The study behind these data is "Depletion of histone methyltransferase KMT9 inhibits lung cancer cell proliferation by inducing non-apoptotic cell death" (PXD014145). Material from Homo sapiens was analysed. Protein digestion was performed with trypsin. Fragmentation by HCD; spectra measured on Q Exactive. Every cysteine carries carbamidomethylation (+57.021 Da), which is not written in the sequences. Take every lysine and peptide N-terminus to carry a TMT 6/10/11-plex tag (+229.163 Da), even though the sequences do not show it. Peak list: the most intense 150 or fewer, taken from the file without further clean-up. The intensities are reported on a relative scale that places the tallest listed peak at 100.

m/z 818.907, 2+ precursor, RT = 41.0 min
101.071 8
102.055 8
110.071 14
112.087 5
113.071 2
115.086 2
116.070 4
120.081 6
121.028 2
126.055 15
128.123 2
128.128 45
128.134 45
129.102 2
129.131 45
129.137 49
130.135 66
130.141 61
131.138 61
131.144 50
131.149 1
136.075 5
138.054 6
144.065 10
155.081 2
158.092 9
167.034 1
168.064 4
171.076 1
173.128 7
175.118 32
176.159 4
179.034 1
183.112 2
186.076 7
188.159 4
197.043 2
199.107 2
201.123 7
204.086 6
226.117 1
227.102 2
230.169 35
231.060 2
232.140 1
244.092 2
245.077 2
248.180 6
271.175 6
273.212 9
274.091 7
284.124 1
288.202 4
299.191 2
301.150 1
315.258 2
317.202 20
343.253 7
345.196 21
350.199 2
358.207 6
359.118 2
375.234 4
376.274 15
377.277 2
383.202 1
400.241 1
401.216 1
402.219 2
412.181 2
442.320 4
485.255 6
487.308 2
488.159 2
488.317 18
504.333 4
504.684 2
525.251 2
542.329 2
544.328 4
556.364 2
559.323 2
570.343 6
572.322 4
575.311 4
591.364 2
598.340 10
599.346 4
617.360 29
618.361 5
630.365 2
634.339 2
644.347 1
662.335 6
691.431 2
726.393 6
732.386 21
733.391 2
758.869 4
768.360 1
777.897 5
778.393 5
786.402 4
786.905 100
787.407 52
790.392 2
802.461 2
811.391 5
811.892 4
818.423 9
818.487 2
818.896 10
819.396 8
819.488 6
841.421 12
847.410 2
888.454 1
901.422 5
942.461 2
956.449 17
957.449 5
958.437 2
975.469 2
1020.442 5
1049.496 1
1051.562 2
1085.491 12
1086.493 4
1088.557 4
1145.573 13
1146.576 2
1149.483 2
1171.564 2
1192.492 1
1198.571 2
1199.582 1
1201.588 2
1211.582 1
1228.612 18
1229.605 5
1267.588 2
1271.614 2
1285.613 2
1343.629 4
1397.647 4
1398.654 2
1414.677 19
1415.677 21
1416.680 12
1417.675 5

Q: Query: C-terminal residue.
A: R (arginine).

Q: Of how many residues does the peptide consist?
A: Residues: 12.

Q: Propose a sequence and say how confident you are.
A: DM[Oxidation]GIQDDELSLR
Match probability: 99%

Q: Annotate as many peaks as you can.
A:
- 786.905: precursor-CH4SO++
- 130.135: tag reporter
- 130.141: tag reporter
- 131.138: tag reporter
- 787.407: precursor-CH4SO++ iso1
- 131.144: tag reporter
- 129.137: tag reporter
- 128.134: tag reporter
- 129.131: tag reporter
- 128.128: tag reporter
- 230.169: whole tag
- 175.118: y1+
- 617.360: y5+
- 345.196: b1+
- 732.386: y6+
- 317.202: a1+
- 1228.612: y11-CH4SO+
- 488.317: y4+
- 956.449: b7-CH4SO+
- 1145.573: y10+
- 1085.491: b8-CH4SO+
- 841.421: b6-CH4SO+
- 598.340: b4-CH4SO+
- 158.092: y1-NH3+
- 102.055: immonium E
- 101.071: immonium Q
- 726.393: b5-CH4SO+
- 485.255: b3-CH4SO+
- 271.175: y2-NH3+
- 662.335: b4+
- 358.207: y3-NH3+
- 112.087: immonium R-NH3
- 1020.442: b7+
- 618.361: y5+ iso1
- 957.449: b7-CH4SO+ iso1
- 599.346: b4-CH4SO+ iso1
- 375.234: y3+
- 288.202: y2+
- 1088.557: y9+
- 1086.493: b8-CH4SO+ iso1
- 975.469: y8+
- 1198.571: b9-CH4SO+
- 790.392: b5+
- 847.410: y7+
- 958.437: y8-NH3+
- 733.391: y6+ iso1
- 1285.613: b10-CH4SO+
- 128.123: tag reporter
- 1146.576: y10+ iso1
- 359.118: internal QDD
- 1149.483: b8+
- 488.159: internal QDDE
- 634.339: a4+
- 131.149: tag reporter
- 1199.582: b9-CH4SO+ iso1

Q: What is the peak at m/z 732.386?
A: Assignment for m/z 732.386: y6+, i.e. the last 6 residues (DELSLR), charge 1+.

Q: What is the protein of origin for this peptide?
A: Ubiquitin-like protein 7 (UBL7, Q96S82), residues 347 to 358.